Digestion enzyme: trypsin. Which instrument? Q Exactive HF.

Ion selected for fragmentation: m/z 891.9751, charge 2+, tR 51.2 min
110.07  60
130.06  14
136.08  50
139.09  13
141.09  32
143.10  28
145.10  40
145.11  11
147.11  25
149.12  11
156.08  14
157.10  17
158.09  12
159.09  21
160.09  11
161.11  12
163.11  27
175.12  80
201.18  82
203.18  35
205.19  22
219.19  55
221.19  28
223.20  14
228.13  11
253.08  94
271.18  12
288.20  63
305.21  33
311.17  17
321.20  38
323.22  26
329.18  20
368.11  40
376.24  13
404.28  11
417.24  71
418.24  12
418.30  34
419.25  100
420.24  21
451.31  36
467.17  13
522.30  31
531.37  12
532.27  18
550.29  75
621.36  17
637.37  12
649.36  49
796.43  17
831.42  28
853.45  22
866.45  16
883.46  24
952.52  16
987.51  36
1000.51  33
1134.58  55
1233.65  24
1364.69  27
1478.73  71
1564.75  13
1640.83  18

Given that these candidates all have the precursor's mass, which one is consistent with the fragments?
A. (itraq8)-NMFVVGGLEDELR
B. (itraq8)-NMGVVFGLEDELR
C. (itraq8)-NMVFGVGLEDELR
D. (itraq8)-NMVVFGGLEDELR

Choose C, (itraq8)-NMVFGVGLEDELR.

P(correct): 99%
Fragment assignments:
157.10 internal-GV
158.09 y_1-NH3
175.12 y_1
271.18 y_2-NH3
288.20 y_2
417.24 y_3
419.25 b_1
522.30 a_2
532.27 y_4
550.29 b_2
649.36 b_3
796.43 b_4
831.42 y_7
853.45 b_5
883.46 p-NH3(2+)
952.52 b_6
987.51 y_9
1134.58 y_10
1233.65 y_11
1364.69 y_12